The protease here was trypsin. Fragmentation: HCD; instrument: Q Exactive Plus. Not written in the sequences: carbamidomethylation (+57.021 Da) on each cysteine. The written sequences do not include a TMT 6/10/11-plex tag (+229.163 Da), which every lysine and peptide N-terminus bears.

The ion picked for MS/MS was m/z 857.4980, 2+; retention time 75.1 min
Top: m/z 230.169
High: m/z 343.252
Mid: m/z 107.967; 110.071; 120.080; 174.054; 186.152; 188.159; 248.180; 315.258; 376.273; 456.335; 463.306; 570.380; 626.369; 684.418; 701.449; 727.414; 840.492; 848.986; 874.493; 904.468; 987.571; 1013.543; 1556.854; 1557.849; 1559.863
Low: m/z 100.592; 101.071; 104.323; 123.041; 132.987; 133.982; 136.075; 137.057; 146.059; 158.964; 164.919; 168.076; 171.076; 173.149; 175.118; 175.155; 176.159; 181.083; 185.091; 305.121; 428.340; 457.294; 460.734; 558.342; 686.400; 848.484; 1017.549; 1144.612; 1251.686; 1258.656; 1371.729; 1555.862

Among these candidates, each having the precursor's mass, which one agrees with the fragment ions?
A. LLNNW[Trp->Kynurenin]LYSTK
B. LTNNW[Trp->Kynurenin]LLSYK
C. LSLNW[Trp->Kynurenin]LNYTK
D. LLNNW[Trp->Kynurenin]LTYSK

D (LLNNW[Trp->Kynurenin]LTYSK).

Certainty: fairly confident, 90%
Peak assignments: 376.273 y(1); 463.306 y(2); 626.369 y(3); 727.414 y(4); 840.492 y(5); 1144.612 y(7); 1258.656 y(8); 1371.729 y(9); 343.252 b(1); 456.335 b(2); 570.380 b(3); 684.418 b(4); 874.493 b(5); 987.571 b(6); 1251.686 b(8); 1013.543 y(6)-NH3; 315.258 a(1); 428.340 a(2); 848.484 parent-H2O^2; 848.986 parent-NH3^2; 305.121 internal NW[Trp->Kynurenin]; 136.075 imm. Y; 230.169 whole tag